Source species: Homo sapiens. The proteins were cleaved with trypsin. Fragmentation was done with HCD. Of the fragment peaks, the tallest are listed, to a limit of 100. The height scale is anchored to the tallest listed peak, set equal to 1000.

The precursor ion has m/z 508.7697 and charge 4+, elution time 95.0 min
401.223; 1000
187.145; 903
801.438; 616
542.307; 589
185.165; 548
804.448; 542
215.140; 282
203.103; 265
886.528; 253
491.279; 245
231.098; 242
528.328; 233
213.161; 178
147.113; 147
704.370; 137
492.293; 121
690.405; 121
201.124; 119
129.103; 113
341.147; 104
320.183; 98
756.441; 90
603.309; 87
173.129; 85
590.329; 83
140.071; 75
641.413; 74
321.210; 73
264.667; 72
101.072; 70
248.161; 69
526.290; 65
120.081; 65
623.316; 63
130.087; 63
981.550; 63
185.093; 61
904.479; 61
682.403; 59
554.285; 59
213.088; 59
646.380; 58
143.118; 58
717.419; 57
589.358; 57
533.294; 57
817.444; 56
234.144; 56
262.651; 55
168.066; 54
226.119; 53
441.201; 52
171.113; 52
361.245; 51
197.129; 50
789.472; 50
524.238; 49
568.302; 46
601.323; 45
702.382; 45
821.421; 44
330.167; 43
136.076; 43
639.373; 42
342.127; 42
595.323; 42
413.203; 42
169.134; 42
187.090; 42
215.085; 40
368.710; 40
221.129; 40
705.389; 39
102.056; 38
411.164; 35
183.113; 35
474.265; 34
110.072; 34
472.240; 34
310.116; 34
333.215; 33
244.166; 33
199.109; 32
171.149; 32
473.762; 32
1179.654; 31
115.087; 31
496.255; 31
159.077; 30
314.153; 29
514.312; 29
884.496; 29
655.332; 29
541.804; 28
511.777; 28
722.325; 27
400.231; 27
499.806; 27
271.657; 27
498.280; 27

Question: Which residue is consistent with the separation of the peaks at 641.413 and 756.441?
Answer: The peaks are 115.028 apart, matching aspartate (D) with residue mass 115.027.

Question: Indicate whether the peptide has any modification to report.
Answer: No modification to report.

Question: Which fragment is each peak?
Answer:
- y1, 147.113
- y4, 528.328
- y4++, 264.667
- y5, 641.413
- y5++, 321.210
- y6, 756.441
- y7, 884.496
- y8, 981.550
- y8++, 491.279
- y9++, 541.804
- y10, 1179.654
- y10++, 590.329
- y15+++, 568.302
- y16+++, 601.323
- b2, 231.098
- b3, 330.167
- y1-H2O, 129.103
- y1-NH3, 130.087
- y9-NH3++, 533.294
- b2-H2O, 213.088
- b4-H2O, 413.203
- a2, 203.103
- internal-GDH, 310.116
- internal-PQD, 341.147
- internal-TGDH, 411.164
- immonium Q, 101.072
- immonium E, 102.056
- immonium H, 110.072

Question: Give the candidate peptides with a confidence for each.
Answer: TEVTGDHIPTPQDLPQRK (near certain, 99%)

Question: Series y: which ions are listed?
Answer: y1, y4, y5, y6, y7, y8, y9, y10, y15 and y16.

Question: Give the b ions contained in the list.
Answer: b2 and b3.